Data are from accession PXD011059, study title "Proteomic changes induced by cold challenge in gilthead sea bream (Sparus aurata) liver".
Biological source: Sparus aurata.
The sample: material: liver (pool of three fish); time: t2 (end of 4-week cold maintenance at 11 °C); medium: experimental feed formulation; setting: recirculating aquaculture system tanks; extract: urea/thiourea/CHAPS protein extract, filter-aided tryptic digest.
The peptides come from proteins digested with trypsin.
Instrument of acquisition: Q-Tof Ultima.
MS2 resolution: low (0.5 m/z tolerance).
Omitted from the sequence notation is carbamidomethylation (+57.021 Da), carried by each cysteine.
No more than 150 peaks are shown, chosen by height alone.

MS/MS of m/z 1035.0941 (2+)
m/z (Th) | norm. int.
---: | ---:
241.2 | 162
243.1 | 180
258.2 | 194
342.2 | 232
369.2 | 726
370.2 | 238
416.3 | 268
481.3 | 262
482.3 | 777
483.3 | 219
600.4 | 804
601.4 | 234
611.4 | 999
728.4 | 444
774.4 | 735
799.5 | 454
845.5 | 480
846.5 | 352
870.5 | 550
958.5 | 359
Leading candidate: (fo)-LVQIEYALAAVAAGAPSVGIK - 0.90
Mods: formylation on the N-terminus
Theoretical neutral mass: 2068.1568 Da
Bonds covered: 12 of 20
Taxon: Sparus aurata
Fragment ions: 416.3 -> y4 | 600.4 -> y6 | 728.4 -> y8 | 799.5 -> y9 | 870.5 -> y10 | 241.2 -> b2 | 369.2 -> b3 | 482.3 -> b4 | 611.4 -> b5 | 774.4 -> b6 | 845.5 -> b7 | 958.5 -> b8 | 243.1 -> y2-NH3 | 370.2 -> b3 isotope | 483.3 -> b4 isotope | 601.4 -> y6 isotope